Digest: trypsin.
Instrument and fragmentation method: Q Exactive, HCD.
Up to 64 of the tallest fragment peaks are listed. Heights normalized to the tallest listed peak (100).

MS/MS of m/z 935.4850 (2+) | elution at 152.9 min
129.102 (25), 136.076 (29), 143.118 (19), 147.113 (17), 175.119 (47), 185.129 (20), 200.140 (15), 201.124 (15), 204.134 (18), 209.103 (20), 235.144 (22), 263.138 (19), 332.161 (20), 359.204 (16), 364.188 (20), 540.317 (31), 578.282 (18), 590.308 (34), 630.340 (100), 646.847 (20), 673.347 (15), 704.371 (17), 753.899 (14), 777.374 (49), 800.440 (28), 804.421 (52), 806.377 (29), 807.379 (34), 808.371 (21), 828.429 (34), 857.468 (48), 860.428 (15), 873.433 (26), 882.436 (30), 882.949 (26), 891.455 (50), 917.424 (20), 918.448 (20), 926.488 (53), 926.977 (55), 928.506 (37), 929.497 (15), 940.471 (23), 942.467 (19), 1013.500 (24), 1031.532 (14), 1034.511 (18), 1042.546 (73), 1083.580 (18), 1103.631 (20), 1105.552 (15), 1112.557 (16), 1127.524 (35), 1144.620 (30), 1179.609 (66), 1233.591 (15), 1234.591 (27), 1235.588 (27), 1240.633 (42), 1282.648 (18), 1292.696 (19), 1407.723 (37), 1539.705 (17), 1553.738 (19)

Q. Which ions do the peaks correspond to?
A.
175.119,y(1)
630.340,y(5)
800.440,y(7)
857.468,y(8)
928.506,y(9)
1042.546,y(10)
1179.609,y(11)
590.308,y(11)++
1292.696,y(12)
646.847,y(12)++
1407.723,y(13)
704.371,y(13)++
753.899,y(14)++
804.421,y(15)++
263.138,b(2)
364.188,b(3)
578.282,b(5)
828.429,b(7)
942.467,b(8)
1013.500,b(9)
1240.633,b(12)
673.347,b(6)-H2O
235.144,a(2)
926.488,prec-H2O++
926.977,prec-NH3++
201.124,VT internal
136.076,immonium Y

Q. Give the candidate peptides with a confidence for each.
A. YVTVDLHNAGGIPQVMR, probability 0.99